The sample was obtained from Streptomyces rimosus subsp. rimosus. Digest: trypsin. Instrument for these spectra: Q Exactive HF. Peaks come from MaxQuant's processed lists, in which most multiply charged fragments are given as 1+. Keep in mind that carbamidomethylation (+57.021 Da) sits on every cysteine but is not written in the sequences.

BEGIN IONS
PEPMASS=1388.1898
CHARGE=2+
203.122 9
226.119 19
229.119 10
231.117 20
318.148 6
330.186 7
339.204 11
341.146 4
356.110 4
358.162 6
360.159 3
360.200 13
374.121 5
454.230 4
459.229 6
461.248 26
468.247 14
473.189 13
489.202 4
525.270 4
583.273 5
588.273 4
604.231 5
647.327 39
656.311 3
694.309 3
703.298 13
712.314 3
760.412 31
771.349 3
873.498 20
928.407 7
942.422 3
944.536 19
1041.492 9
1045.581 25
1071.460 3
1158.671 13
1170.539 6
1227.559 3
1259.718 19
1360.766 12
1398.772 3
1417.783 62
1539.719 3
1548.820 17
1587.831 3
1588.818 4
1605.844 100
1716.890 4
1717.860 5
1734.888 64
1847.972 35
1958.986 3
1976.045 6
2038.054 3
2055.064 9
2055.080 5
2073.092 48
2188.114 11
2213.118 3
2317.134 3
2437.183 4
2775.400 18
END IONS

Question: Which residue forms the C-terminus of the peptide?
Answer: Arginine, written R.

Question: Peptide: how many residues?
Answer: 25 amino acid residues.

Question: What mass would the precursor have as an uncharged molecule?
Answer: Subtract 1.00728 from the m/z and multiply the result by 2: 2774.365 Da.

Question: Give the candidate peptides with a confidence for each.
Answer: {"VMVEEDPQLEGMGTTLTALLWTGQR": "near certain"}

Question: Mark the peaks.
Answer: a2 at 203.122, internal PQ at 226.119, internal VE at 229.119, b2 at 231.117, b3 at 330.186, internal PQL at 339.204, internal DPQ at 341.146, internal EED-H2O at 356.110, internal VEE at 358.162, internal MVE at 360.159, y3 at 360.200, internal EED at 374.121, internal DPQL at 454.230, b4 at 459.229, y4 at 461.248, internal PQLE at 468.247, internal VEED at 473.189, internal MVEE at 489.202, internal PQLEG at 525.270, b5 at 588.273, y5 at 647.327, internal PQLEGM at 656.311, b6 at 703.298, y6 at 760.412, y7 at 873.498, b8 at 928.407, y8 at 944.536, b9 at 1041.492, y9 at 1045.581, y10 at 1158.671, b10 at 1170.539, b11 at 1227.559, y11 at 1259.718, y12 at 1360.766, y13 at 1417.783, y14 at 1548.820, y15-H2O at 1587.831, y15-NH3 at 1588.818, y15 at 1605.844, y16-H2O at 1716.890, y16-NH3 at 1717.860, y16 at 1734.888, y17 at 1847.972, y18 at 1976.045, y19-H2O at 2055.064, y19 at 2073.092, y20 at 2188.114

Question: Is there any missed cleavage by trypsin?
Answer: None present.

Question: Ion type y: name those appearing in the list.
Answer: y3, y4, y5, y6, y7, y8, y9, y10, y11, y12, y13, y14, y15, y16, y17, y18, y19 and y20.

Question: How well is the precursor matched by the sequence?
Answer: Against the calculated m/z of 1388.1882, the error is +1.1 ppm.